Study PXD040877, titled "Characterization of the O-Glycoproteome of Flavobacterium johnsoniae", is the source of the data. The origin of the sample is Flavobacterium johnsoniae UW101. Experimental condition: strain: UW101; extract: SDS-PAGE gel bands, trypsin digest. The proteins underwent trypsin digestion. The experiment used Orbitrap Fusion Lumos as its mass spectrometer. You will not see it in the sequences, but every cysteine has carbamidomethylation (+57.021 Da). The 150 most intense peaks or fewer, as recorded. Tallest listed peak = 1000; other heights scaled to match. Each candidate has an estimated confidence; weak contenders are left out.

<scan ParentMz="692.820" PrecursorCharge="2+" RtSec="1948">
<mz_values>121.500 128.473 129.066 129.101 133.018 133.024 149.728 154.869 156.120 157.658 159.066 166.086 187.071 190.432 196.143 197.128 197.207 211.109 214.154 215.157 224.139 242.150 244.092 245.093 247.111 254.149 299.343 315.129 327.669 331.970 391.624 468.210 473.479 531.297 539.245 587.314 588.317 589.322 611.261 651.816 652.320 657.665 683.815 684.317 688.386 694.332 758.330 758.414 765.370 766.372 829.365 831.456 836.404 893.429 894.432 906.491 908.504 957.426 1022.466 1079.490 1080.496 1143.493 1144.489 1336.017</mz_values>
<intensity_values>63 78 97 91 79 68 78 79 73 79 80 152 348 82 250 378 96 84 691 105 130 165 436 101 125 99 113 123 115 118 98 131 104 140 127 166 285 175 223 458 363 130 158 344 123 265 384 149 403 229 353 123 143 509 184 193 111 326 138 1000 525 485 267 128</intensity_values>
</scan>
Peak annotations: y5 (611.261), y6 (758.330), y7 (829.365), y9 (957.426), y11 (1143.493), b2 (242.150), b11 (1079.490), y6-CH4SO (694.332), y7-CH4SO (765.370), y8-CH4SO (836.404), y9-CH4SO (893.429), y10-CH4SO (1022.466), b2-H2O (224.139), b5-NH3 (468.210), b6-NH3 (539.245), a2 (214.154), p-H2O^2+ (683.815), internal GEG (244.092), internal GEGA (315.129), a2 iso1 (215.157), internal GEG iso1 (245.093), y7-CH4SO iso1 (766.372), y9-CH4SO iso1 (894.432), b11 iso1 (1080.496), y11 iso1 (1144.489)
Leading candidate: QIGEGAAFTGM(ox)MR (confidence 55%); QIGEGAAFTGMM(ox)R (confidence 45%)
Taxon: Flavobacterium johnsoniae